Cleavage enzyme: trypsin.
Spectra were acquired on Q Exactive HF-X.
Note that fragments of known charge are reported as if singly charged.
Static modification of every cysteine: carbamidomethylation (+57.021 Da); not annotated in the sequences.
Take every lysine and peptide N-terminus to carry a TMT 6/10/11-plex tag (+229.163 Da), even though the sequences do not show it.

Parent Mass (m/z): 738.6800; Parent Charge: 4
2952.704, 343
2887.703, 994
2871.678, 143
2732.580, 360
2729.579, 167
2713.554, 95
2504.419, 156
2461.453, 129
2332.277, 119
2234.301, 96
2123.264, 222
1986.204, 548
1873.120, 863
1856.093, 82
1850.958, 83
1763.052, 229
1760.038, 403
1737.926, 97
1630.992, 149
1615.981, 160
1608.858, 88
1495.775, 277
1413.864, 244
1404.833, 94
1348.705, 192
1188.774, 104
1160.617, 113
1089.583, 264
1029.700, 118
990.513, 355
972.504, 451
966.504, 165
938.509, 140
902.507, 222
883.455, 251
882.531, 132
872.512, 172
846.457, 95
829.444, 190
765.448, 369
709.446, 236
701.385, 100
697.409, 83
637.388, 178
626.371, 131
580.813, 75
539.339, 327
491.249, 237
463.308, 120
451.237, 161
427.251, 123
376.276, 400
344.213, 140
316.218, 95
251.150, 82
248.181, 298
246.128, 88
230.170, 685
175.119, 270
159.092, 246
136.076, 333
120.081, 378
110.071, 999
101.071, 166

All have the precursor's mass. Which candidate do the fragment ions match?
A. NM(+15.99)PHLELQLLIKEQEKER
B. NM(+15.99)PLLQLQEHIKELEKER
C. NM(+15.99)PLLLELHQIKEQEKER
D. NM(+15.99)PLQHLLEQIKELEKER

(D)

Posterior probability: 0.99
Ions assigned:
- 175.119: y1
- 1630.992: y9
- 1760.038: y10
- 1873.120: y11
- 1986.204: y12
- 2123.264: y13
- 2461.453: y16
- 344.213: b1
- 491.249: b2
- 701.385: b4
- 829.444: b5
- 966.504: b6
- 1856.093: y11-NH3
- 2234.301: y14-NH3
- 427.251: b2-CH4SO
- 637.388: b4-CH4SO
- 765.448: b5-CH4SO
- 902.507: b6-CH4SO
- 316.218: a1
- 938.509: a6
- 101.071: Q immonium
- 110.071: H immonium
- 230.170: tag ion